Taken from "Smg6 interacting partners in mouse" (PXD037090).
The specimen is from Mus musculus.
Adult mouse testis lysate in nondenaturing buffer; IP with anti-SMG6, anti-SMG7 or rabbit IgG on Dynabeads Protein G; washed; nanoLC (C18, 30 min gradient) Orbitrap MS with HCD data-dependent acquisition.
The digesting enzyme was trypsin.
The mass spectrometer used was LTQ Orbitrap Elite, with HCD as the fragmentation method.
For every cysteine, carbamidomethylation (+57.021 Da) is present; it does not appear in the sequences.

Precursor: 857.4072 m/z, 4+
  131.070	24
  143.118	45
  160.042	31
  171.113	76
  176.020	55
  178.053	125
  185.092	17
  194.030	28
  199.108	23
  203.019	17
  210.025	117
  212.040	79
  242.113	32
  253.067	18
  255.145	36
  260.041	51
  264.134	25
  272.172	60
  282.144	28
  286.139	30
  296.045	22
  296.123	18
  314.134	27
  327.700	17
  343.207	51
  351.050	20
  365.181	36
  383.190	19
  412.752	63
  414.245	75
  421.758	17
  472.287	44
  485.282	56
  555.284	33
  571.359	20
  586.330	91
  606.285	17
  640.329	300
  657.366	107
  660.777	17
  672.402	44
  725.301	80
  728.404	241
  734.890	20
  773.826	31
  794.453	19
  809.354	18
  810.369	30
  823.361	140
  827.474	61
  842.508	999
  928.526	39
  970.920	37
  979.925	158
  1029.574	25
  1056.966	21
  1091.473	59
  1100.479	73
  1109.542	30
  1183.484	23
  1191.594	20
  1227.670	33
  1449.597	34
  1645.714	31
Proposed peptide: SRPPEQDGSGGDHEPVPSEPGSPTTTVAATAAAPR [99%]
Chemical formula: C142H224N44O55
Error: -2.5 ppm
Share of listed intensity explained: 45%
Protein's organism: Mus musculus
Residues the ladder does not order: S1-D7, G8-D12, P17-E19, P20-G21, P23-T24, P34-R35
Fragment annotation:
mz,ion
143.118,internal VA-CO
171.113,internal VA
185.092,internal PS
199.108,internal PT
242.113,internal PGS
255.145,y2-NH3
272.172,y2
286.139,internal SPT
296.123,internal PSE-H2O
314.134,internal PSE
343.207,y3
414.245,y4
485.282,y5
586.330,y6
657.366,y7
660.777,b13 2+
725.301,b14 2+
728.404,y8
734.890,y16 2+
773.826,b15 2+
810.369,b7
823.361,b16 2+
827.474,y9
928.526,y10
970.920,b19-H2O 2+
979.925,b19 2+
1029.574,y11
1056.966,b21 2+
1091.473,b22-H2O 2+
1100.479,b22 2+
1183.484,b12
1227.670,y13
1449.597,b14
1645.714,b16